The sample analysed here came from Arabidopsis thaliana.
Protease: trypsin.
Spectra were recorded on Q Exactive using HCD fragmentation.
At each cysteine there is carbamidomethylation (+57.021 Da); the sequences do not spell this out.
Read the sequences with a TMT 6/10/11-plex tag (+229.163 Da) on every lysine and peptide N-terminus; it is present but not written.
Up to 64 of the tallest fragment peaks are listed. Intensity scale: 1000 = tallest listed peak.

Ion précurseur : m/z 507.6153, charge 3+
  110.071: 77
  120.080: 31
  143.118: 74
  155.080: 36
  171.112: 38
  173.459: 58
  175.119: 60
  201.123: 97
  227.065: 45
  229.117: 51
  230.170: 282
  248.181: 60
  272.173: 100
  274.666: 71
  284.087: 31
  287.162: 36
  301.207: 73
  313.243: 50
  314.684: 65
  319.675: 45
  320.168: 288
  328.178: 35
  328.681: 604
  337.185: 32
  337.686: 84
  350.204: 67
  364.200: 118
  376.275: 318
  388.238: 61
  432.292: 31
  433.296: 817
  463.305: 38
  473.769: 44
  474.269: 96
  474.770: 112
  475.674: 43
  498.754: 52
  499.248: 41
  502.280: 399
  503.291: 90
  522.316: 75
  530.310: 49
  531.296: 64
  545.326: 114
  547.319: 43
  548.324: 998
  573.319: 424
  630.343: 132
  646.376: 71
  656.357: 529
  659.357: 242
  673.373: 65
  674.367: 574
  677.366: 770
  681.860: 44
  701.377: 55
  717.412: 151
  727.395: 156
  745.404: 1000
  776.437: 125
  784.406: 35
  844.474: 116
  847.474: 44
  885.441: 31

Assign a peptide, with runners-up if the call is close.
ASNATAVEN(deam)GK, firm, 99%

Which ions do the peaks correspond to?
mz,ion
143.118,internal-AV-CO
171.112,internal-AV
201.123,internal-VE-CO
229.117,internal-VE
230.170,intact tag
274.666,y3++
301.207,b1
376.275,y1
388.238,b2
433.296,y2
502.280,b3
530.310,y3-H2O
531.296,y3-NH3
545.326,a4
548.324,y3
573.319,b4
646.376,a5
656.357,b5-H2O
659.357,y4-H2O
674.367,b5
677.366,y4
717.412,a6
727.395,b6-H2O
745.404,b6
776.437,y5
844.474,b7
847.474,y6

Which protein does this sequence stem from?
ACT domain-containing protein ACR11 (ACR11, Q9FZ47), residues 60 to 70.

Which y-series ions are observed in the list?
y1, y2, y3, y4, y5 and y6.